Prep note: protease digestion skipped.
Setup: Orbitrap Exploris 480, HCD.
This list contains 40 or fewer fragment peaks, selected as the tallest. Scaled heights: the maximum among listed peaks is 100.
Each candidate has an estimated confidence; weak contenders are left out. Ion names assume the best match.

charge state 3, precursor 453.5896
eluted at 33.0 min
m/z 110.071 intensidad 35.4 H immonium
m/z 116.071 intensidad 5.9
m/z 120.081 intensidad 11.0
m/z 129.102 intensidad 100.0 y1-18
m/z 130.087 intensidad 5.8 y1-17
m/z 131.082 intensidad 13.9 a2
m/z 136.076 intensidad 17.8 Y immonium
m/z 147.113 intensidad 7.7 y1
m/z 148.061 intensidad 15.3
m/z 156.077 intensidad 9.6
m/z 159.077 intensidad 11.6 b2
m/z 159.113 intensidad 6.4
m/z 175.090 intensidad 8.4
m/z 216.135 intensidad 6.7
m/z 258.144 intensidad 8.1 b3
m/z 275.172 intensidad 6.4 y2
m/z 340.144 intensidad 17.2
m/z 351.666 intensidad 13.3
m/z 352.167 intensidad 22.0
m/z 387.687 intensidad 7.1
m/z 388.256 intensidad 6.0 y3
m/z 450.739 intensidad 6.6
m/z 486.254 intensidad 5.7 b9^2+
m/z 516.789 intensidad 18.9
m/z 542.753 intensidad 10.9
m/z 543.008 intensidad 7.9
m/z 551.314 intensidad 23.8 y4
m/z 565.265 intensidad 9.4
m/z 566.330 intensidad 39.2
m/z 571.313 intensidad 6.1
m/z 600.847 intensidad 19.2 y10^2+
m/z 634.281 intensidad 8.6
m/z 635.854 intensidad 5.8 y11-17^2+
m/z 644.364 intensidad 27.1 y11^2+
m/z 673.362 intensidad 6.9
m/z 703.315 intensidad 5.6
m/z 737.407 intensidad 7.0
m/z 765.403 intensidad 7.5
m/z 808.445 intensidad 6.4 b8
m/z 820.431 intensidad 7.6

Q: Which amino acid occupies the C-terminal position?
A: K, lysine.

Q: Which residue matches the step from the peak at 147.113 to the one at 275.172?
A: Gap of 128.059 observed, consistent with residue mass 128.059 for glutamine (Q).

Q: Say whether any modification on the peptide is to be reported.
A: Modifications to report: none.

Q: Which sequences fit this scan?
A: {"ASVGRLSHYLQK": 0.99}

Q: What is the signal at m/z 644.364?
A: m/z 644.364 is due to y11^2+, that is, the last 11 residues (SVGRLSHYLQK), charge 2+.

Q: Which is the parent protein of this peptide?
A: CTP synthase 1 (CTPS1, P17812, Homo sapiens), residues 546 to 557.

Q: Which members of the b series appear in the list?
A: b2, b3, b8 and b9.